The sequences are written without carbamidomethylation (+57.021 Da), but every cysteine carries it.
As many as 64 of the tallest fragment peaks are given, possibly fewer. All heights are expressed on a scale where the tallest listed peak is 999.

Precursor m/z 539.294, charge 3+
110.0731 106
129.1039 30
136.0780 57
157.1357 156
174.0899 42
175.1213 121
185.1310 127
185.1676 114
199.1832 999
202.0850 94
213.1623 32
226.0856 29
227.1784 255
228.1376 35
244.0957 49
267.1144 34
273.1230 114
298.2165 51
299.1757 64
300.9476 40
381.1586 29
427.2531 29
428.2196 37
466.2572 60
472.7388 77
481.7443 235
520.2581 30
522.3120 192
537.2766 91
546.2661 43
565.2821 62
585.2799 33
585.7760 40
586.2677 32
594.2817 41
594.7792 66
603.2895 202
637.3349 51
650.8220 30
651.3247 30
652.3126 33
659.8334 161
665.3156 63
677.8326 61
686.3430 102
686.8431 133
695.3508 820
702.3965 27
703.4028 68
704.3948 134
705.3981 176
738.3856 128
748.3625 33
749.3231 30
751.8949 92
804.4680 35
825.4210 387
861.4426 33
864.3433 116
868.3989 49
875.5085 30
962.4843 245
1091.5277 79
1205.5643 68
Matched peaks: 175.12: y1, 522.31: y4, 637.33: y5, 738.39: y6, 825.42: y7, 962.48: y8, 481.74: y8²⁺, 1091.53: y9, 546.27: y9²⁺, 1205.56: y10, 603.29: y10²⁺, 659.83: y11²⁺, 695.35: y12²⁺, 751.89: y13²⁺, 227.18: b2, 298.22: b3, 472.74: y8-H2O²⁺, 594.28: y10-H2O²⁺, 594.78: y10-NH3²⁺, 650.82: y11-H2O²⁺, 651.32: y11-NH3²⁺, 686.34: y12-H2O²⁺, 686.84: y12-NH3²⁺, 199.18: a2, 157.14: int. IA-CO, 185.13: int. IA, 226.09: int. NE-H2O, 228.14: int. LN, 244.10: int. NE, 267.11: int. EH, 299.18: int. ALN, 381.16: int. NEH, 428.22: int. ALNE, 110.07: imm. H, 136.08: imm. Y
Suggested sequence: LIALNEHSTDAYLR 99%
Formula: C71H114N20O23
Monoisotopic mass: 1614.8366 Da
Bonds covered: 11 of 13
Neutral mass: 1614.860 Da
Stretches of unproven order: A11-L13

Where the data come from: Sample conditions: material: bacterial cells; medium: meat simulation medium; time: exponential growth phase. Protease for the digest: trypsin. Setup: Q Exactive HF-X, HCD.